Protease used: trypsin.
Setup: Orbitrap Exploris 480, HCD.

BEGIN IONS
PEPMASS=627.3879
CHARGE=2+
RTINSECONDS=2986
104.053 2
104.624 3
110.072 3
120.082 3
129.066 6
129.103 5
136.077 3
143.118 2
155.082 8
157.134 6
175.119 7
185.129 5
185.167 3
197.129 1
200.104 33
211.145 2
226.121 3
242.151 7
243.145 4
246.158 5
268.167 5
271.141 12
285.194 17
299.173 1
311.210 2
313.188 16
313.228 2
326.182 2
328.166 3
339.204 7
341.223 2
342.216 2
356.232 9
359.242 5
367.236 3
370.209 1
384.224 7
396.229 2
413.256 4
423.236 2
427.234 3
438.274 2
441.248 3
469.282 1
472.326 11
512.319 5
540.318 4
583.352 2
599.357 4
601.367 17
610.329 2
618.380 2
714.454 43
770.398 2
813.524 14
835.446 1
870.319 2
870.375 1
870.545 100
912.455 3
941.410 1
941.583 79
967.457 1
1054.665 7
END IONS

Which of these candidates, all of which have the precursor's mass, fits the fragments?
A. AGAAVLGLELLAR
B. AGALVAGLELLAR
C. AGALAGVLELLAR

Which one? C, AGALAGVLELLAR.

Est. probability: 99%
Peak annotations: 129.066 [b2]; 157.134 [int(AL-28)]; 175.119 [y1]; 185.129 [int(AL)]; 200.104 [b3]; 242.151 [int(GAL)]; 246.158 [y2]; 285.194 [a4]; 313.188 [b4]; 342.216 [y3-17]; 356.232 [a5]; 359.242 [y3]; 384.224 [b5]; 413.256 [a6]; 423.236 [b6-18]; 441.248 [b6]; 472.326 [y4]; 512.319 [a7]; 540.318 [b7]; 601.367 [y5]; 618.380 [prec-18^2+]; 714.454 [y6]; 813.524 [y7]; 870.545 [y8]; 941.583 [y9]; 1054.665 [y10]